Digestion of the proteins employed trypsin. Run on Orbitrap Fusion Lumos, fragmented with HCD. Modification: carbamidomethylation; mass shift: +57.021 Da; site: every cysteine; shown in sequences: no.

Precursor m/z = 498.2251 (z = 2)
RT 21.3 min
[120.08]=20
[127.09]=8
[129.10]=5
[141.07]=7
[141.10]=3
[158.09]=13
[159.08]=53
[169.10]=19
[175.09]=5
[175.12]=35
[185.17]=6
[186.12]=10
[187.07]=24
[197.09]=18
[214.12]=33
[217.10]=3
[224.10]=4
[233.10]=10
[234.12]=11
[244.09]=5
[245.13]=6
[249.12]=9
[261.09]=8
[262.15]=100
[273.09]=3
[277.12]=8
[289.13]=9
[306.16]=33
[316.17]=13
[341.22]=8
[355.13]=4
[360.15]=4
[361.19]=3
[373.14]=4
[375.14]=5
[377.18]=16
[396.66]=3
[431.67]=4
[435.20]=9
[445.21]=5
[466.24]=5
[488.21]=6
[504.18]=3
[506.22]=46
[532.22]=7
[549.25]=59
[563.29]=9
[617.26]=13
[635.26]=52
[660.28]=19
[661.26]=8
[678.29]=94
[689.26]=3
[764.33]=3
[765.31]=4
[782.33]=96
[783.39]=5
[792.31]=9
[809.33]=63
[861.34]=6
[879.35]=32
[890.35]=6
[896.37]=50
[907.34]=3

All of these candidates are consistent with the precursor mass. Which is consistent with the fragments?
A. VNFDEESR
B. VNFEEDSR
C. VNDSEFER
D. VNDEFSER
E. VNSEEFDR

Option B, VNFEEDSR. In terms of matched b and y ions, the counts are 7 for A, 9 for B, 4 for C, 4 for D and 4 for E.

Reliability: firm, 99%
Ions assigned:
F immonium: 120.08
y1-NH3: 158.09
y1: 175.12
a2: 186.12
b2-NH3: 197.09
b2: 214.12
y2-NH3: 245.13
internal FE-CO: 249.12
y2: 262.15
internal FE: 277.12
y3-NH3: 360.15
b3: 361.19
y3: 377.18
y4-H2O: 488.21
y4: 506.22
y5-H2O: 617.26
y5: 635.26
y6-NH3: 765.31
y6: 782.33
y7-NH3: 879.35
y7: 896.37
Probable co-eluting peptide: DAMENEMR, charge 2, m/z 498.20; its peaks: b2 187.07, y2 306.16, y3 435.20, y4 549.25, y5 678.29, y6 809.33